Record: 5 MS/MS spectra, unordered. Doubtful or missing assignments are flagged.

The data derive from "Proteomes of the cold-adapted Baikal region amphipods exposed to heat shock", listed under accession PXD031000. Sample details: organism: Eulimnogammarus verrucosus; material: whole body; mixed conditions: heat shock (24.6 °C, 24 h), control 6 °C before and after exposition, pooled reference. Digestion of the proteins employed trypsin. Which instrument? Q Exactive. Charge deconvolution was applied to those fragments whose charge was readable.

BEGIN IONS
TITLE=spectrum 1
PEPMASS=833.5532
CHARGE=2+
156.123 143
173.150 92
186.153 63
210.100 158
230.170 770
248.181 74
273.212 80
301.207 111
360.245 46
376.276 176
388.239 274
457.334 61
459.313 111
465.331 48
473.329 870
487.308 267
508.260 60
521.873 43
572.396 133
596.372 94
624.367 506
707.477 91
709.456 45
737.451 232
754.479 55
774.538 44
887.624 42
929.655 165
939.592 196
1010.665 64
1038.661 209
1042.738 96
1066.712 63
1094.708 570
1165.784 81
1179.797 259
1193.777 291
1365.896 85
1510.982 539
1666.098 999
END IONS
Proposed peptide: (+229.16)-ASVHIK(+229.16)VPK(+229.16)
Confidence in the match: confident
Close rivals: none in contention
Matched peaks:
230.170	cleaved tag
273.212	a1
301.207	b1
360.245	a2
376.276	y1
388.239	b2
457.334	internal K(+229.16)V
459.313	a3
465.331	y4^2
473.329	y2
487.308	b3
521.873	y5^2
572.396	y3
596.372	a4
624.367	b4
707.477	internal VHIK(+229.16)
709.456	a5
737.451	b5
929.655	y4
1042.738	y5
1066.712	a6
1094.708	b6
1165.784	a7
1179.797	y6
1193.777	b7
1365.896	y8
1666.098	parent

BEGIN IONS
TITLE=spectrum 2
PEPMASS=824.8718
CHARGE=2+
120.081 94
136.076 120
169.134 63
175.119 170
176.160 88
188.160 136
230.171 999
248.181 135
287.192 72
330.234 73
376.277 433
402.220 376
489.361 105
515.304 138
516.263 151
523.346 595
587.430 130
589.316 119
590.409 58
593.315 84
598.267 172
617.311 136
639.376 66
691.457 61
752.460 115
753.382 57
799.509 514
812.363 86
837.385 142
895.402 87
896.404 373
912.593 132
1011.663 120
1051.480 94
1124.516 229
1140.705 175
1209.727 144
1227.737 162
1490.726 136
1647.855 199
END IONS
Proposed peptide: (+229.16)-FTDEDVDEMYR
Confidence in the match: probable
Close rivals: none in contention
Matched peaks:
120.081	Imm-F
136.076	Imm-Y
175.119	y1
230.171	cleaved tag
593.315	b3
598.267	y4
812.363	y6
837.385	b5
1051.480	b7

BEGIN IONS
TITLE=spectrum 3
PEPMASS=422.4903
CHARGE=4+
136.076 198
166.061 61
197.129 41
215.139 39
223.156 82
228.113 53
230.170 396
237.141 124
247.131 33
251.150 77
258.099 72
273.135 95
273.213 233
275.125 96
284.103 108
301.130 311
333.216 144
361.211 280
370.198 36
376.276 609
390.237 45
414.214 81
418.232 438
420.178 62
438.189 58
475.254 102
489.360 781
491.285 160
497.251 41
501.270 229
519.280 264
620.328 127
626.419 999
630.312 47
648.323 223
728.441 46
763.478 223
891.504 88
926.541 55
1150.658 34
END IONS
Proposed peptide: (+229.16)-MGTEIYHHLK(+229.16)
Confidence in the match: confident
Close rivals: none in contention
Matched peaks:
136.076	Imm-Y
223.156	internal HL-28
230.170	cleaved tag
247.131	internal HH-28
251.150	internal HL
273.135	internal YH-28
275.125	internal HH
301.130	internal YH
333.216	a1
361.211	b1
376.276	y1
390.237	a2
414.214	internal IYH
418.232	b2
438.189	internal YHH
489.360	y2
491.285	a3
501.270	b3-18
519.280	b3
620.328	a4
626.419	y3
630.312	b4-18
648.323	b4
763.478	y4
926.541	y5
1150.658	y7-18

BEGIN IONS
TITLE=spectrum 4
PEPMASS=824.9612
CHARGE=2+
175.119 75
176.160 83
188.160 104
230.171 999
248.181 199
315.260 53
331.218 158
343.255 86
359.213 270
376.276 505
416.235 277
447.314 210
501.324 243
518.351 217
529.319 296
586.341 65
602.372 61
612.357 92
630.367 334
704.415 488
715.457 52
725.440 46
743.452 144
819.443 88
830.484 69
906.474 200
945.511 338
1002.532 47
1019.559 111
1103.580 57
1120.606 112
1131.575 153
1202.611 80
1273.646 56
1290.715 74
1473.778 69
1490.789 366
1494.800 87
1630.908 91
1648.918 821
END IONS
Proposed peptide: (+229.16)-EGLTLSDAEQK(+229.16)
Confidence in the match: confident
Close rivals: none in contention
Matched peaks:
230.171	cleaved tag
331.218	a1
359.213	b1
376.276	y1
416.235	b2
501.324	a3
529.319	b3
602.372	a4
612.357	b4-18
630.367	b4
704.415	y4
715.457	a5
725.440	b5-18
743.452	b5
819.443	y5
830.484	b6
906.474	y6
945.511	b7
1002.532	y7-17
1019.559	y7
1103.580	y8-17
1120.606	y8
1273.646	b10
1290.715	y10
1648.918	parent

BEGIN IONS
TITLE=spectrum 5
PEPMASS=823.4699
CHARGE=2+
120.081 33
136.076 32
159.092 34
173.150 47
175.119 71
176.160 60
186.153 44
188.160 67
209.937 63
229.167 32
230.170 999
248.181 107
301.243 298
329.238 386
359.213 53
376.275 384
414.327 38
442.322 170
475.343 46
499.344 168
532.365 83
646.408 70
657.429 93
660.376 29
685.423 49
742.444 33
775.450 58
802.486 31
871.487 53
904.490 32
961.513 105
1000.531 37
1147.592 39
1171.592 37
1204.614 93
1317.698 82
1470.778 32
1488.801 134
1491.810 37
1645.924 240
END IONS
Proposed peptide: not identified